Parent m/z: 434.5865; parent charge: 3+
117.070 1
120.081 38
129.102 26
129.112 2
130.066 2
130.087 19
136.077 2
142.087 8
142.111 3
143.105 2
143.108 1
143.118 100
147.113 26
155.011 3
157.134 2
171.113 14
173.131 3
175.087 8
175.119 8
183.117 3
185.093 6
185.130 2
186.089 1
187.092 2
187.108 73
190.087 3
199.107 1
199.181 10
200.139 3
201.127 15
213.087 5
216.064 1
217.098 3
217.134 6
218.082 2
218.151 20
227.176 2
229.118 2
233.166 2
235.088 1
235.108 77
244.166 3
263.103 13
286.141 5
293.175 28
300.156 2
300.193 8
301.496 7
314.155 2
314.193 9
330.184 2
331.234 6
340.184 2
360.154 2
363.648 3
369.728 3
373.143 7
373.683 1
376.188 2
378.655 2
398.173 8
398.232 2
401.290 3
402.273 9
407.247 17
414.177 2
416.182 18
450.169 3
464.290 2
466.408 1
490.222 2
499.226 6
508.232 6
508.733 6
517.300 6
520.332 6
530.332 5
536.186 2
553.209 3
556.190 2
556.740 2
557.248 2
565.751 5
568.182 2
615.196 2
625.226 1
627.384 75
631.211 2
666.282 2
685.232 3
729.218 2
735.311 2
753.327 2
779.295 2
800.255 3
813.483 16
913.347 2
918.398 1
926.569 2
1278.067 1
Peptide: DFLLK(+58.01)PELLR (55%); alternatively DFLLK(+58.01)PEILR (20%); alternatively anything else (25%)
Measured neutral mass: 1300.738 Da
What each peak is for the first candidate:
a2: 235.108
y5: 627.384
immonium F: 120.081
y6^2: 407.247
y6: 813.483
b2: 263.103
y5^2: 314.193
y1: 175.119
y8^2: 520.332
y4: 530.332
y3: 401.290
y7: 926.569
b3: 376.188
internal PEL: 340.184

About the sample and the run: Experimental condition: organism: Gallus gallus; fraction: high-pH fraction 7. Proteins were digested with trypsin. Recorded with HCD fragmentation (instrument: Q Exactive).